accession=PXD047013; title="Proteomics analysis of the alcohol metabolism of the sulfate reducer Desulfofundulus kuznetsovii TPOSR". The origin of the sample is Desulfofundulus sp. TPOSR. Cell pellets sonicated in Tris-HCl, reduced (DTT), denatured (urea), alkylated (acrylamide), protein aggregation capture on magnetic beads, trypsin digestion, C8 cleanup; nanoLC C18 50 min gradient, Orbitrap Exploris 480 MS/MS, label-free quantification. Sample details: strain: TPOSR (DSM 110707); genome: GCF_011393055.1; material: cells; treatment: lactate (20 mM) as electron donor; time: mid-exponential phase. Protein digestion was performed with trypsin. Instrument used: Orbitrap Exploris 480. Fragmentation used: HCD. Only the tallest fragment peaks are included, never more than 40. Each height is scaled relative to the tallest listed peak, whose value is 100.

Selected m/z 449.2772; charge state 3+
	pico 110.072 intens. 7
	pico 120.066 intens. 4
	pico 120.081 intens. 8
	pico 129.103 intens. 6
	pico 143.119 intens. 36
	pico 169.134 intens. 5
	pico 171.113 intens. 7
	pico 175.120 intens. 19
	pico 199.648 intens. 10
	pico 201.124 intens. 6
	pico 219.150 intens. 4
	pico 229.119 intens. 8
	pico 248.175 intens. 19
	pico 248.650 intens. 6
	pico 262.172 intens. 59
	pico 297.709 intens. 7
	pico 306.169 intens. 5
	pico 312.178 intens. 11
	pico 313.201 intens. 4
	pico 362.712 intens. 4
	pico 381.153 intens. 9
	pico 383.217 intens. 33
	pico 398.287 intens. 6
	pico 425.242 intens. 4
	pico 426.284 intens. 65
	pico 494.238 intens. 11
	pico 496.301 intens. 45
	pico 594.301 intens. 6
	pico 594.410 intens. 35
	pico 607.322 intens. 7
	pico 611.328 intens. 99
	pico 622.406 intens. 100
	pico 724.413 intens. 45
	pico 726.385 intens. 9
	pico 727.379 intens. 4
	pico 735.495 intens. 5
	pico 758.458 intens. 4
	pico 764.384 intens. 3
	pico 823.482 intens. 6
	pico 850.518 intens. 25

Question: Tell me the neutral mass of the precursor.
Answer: M = (m/z − 1.00728) × 3 = 1344.810 Da.

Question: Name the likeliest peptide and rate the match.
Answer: GRVIPVIDLAHR
Estimated probability: 99%

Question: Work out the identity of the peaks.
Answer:
* 175.120 = y(1)
* 312.178 = y(2)
* 383.217 = y(3)
* 496.301 = y(4)
* 611.328 = y(5)
* 306.169 = y(5)++
* 724.413 = y(6)
* 362.712 = y(6)++
* 823.482 = y(7)
* 313.201 = b(3)
* 426.284 = b(4)
* 262.172 = b(5)++
* 622.406 = b(6)
* 735.495 = b(7)
* 850.518 = b(8)
* 594.301 = y(5)-NH3
* 398.287 = a(4)
* 594.410 = a(6)
* 201.124 = internal-ID-CO
* 229.119 = internal-ID
* 425.242 = internal-PVID
* 110.072 = H immonium

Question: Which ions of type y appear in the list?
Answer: y1, y2, y3, y4, y5, y6 and y7.

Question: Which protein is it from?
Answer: CheW protein (SAMN02745219_02755, A0A1M6K151, Desulfofundulus thermosubterraneus), residues 55 to 66.